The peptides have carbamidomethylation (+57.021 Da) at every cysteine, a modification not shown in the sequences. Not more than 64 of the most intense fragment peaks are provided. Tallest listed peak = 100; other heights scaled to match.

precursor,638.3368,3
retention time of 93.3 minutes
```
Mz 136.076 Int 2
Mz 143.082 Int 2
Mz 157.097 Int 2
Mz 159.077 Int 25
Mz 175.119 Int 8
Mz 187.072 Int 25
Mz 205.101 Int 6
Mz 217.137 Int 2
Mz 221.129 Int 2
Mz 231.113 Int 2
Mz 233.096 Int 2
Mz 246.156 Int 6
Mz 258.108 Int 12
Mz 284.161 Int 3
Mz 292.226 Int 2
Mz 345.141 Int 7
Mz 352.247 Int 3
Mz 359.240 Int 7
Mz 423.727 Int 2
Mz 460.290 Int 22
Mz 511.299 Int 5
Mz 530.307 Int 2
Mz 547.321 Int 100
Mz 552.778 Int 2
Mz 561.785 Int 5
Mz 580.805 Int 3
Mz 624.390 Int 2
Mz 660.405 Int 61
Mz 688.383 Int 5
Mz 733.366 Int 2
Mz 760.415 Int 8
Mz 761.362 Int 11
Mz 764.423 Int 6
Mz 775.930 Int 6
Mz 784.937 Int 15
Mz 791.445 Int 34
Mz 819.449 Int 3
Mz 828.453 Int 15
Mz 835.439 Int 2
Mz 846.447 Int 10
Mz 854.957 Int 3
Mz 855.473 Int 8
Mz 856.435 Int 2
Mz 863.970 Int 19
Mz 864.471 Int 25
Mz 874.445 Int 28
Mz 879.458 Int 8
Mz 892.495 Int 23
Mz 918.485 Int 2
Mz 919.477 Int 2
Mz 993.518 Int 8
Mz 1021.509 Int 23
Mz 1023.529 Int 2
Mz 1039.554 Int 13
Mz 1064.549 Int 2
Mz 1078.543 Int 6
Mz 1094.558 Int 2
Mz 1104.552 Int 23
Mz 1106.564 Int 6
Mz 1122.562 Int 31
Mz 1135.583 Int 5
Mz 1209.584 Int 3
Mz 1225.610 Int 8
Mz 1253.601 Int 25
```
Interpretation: DAASPRYIFTMLSTLAR, high
Calculated monoisotopic mass: 1911.9877 Da
Mass error: +0.5 ppm
Intensity explained: 87%
Backbone bonds with an ion: 13 of 16
Observed mass: 1911.989 Da
Order not shown by the fragments: D1-A2, P5-Y7
Assigned peaks:
136.08 imm(Y)
143.08 internal AA
159.08 a2
175.12 y1
187.07 b2
205.10 internal TM-CO
233.10 internal TM
246.16 y2
258.11 b3
345.14 b4
359.24 y3
460.29 y4
530.31 internal PRYI
547.32 y5
552.78 b10-H2O++
561.79 b10++
660.41 y6
733.37 a7
761.36 b7
775.93 y13-H2O++
784.94 y13++
791.45 y7
819.45 y14-H2O++
828.45 y14++
846.45 a8
854.96 y15-H2O++
856.44 b8-H2O
863.97 y15++
864.47 y15++ isotope
874.45 b8
892.50 y8
993.52 a9
1021.51 b9
1039.55 y9
1094.56 a10
1104.55 b10-H2O
1122.56 b10
1225.61 a11
1253.60 b11

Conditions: The sample material stems from Homo sapiens. Sample details: strain: U2OS; treatment: untreated; time: 0 h; extract: His10-SUMO-2 conjugate purification (denaturing). Peptides were generated by digestion with trypsin. The experiment used HCD for fragmentation.